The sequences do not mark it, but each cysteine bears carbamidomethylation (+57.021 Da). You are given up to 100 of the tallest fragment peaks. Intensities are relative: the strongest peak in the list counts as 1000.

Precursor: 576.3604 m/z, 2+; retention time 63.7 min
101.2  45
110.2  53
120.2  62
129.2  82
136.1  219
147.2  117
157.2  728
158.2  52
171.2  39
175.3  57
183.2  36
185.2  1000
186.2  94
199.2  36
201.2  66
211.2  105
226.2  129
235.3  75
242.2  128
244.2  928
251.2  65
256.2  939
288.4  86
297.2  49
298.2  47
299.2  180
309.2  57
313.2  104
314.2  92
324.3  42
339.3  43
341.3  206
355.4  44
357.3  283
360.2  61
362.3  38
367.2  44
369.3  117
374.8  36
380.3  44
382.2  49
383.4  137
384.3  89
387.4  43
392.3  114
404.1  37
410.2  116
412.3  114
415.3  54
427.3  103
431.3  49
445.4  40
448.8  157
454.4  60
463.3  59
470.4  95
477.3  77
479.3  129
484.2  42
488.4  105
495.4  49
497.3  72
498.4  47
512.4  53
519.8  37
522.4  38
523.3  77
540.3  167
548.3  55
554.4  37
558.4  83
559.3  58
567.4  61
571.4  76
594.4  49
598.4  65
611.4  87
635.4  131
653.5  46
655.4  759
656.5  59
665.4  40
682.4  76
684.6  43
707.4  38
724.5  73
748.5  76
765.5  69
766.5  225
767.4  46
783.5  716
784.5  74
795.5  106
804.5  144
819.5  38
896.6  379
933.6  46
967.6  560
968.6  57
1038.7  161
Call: LAALQGQIIPK - possible; else LAALQGQILPK - possible
The I/L forms fit the peaks equally well.
Measured neutral mass: 1150.706 Da
Annotated peaks (top candidate):
y(1)+ 147.2
y(2)+ 244.2
y(3)+ 357.3
y(4)+ 470.4
y(5)+ 598.4
y(6)+ 655.4
y(7)+ 783.5
y(7)++ 392.3
y(8)+ 896.6
y(8)++ 448.8
y(9)+ 967.6
y(10)+ 1038.7
b(2)+ 185.2
b(3)+ 256.2
b(4)+ 369.3
b(5)+ 497.3
b(6)+ 554.4
b(7)+ 682.4
b(8)+ 795.5
y(1)-H2O+ 129.2
y(2)-H2O+ 226.2
y(3)-H2O+ 339.3
y(7)-H2O+ 765.5
y(7)-NH3+ 766.5
b(5)-H2O+ 479.3
b(7)-NH3+ 665.4
a(2)+ 157.2
a(4)+ 341.3
y(6)+ M+1 656.5
y(7)-NH3+ M+1 767.4
y(7)+ M+1 784.5
y(9)+ M+1 968.6

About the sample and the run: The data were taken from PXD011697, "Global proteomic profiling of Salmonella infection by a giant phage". Recorded for this sample: organism: Salmonella enterica serovar Typhimurium; material: cells; medium: M9CA medium with glucose. The proteins had been digested by trypsin. Instrument | Orbitrap Fusion Lumos. MS2 resolution: low (0.5 m/z tolerance).